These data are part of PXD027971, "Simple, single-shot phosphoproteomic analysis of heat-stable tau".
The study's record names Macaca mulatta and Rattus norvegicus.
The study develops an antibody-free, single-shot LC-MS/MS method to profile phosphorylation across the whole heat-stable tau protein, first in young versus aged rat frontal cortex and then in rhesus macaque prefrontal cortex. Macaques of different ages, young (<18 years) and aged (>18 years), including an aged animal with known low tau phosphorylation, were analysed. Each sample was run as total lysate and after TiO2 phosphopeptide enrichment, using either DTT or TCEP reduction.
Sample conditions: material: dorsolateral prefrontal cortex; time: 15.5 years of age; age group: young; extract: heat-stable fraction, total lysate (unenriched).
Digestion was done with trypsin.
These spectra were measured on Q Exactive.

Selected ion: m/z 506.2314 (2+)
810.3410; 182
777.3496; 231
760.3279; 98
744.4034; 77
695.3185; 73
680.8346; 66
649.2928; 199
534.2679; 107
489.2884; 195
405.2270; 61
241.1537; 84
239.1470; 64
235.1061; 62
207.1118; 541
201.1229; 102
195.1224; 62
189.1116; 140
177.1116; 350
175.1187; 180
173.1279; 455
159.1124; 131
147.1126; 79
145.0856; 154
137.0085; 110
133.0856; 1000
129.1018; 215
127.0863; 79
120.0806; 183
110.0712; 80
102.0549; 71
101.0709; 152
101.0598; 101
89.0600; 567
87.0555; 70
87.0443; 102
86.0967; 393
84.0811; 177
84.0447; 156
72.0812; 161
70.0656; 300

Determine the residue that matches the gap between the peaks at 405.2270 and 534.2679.
Observed difference: 129.0409. Matching residue: glutamate (E). Residue mass: 129.0426.

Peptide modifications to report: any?
None.

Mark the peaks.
[(207.1118, "a2"), (777.3496, "y6"), (649.2928, "y5"), (120.0806, "imm F"), (175.1187, "y1"), (72.0812, "imm V"), (84.0447, "imm E-H2O"), (101.0709, "imm Q"), (534.2679, "y4"), (760.3279, "y6-NH3"), (102.0549, "imm E"), (235.1061, "b2"), (405.2270, "y3")]

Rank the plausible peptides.
#1 SFQDEMVR | firm, 99%

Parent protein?
RING-type E3 ubiquitin transferase (PJA2, I0FWU1, Macaca mulatta), residues 259 to 266 (shared; other genes: 1).